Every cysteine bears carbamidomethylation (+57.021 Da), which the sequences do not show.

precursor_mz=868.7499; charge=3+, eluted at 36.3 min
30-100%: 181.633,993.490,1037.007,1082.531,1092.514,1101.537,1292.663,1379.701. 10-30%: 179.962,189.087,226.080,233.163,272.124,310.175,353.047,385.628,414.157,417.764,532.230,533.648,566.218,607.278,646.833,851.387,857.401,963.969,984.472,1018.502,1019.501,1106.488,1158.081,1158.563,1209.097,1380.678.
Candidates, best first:
1) STTNQSPVSDHASPISTDQDLIYK (0.90)
Formula: C110H174N30O43
Precursor mass error: -2.8 ppm
Backbone bonds with an ion: 7 of 23
Protein's organism: Saccharomyces cerevisiae
Precursor neutral mass: 2603.228 Da
Interpreted peaks: 189.087 -> b2, 272.124 -> b3-H2O, 310.175 -> y2, 532.230 -> b5, 607.278 -> int(PVSDHA), 646.833 -> y11^2, 984.472 -> y18-H2O^2, 993.490 -> y18^2, 1037.007 -> y19^2, 1082.531 -> y9, 1092.514 -> y20-NH3^2, 1292.663 -> y11, 1379.701 -> y12

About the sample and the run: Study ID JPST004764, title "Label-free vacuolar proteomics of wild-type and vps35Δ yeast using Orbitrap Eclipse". Species sampled: Saccharomyces cerevisiae. The study asks which proteins, especially retromer cargoes, accumulate in the vacuole when the retromer subunit Vps35 is missing. Vacuoles were isolated from wild-type and vps35 deletion budding yeast grown to stationary phase and compared by label-free proteomics. Protease: trypsin. The instrument was Orbitrap Eclipse, and the fragmentation method was HCD.